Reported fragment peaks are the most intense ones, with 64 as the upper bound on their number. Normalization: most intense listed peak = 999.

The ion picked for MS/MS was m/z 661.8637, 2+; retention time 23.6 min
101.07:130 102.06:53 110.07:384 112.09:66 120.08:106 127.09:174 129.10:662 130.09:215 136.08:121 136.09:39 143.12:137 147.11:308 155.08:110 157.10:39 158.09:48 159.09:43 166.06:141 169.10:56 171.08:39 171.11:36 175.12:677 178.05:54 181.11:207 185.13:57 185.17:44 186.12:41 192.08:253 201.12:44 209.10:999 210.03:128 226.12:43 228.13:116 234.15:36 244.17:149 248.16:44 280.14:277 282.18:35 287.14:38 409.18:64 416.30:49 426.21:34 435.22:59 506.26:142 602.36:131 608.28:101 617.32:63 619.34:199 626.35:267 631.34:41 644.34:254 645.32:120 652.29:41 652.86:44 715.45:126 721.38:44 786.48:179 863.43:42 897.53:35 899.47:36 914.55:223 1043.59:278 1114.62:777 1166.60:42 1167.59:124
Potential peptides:
* AHAEQAIGQ[Deamidated]LKR, 99%
Modifications: deamidation on Q9
Elemental formula: C56H95N19O18
Backbone bonds with an ion: 9 of 11
From protein: Bile acid-CoA:amino acid N-acyltransferase (BAAT, Q14032)
Residues: 335-346
Organism: Homo sapiens
Explained peaks: 101.07 (immonium Q), 102.06 (immonium E), 110.07 (immonium H), 112.09 (immonium R-NH3), 143.12 (internal IG-CO), 158.09 (y1-NH3), 171.11 (internal IG), 175.12 (y1), 181.11 (a2), 185.13 (internal AI), 209.10 (b2), 280.14 (b3), 409.18 (b4), 416.30 (y3), 602.36 (y5), 608.28 (b6), 626.35 (y11++), 652.86 (p-H2O++), 715.45 (y6), 786.48 (y7), 914.55 (y8), 1043.59 (y9), 1114.62 (y10)

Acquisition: Origin (species): Homo sapiens. Experimental condition: material: liver tissue; method: LC-MS/MS, Q Exactive HF. Enzyme: trypsin. Fragmentation technique: HCD.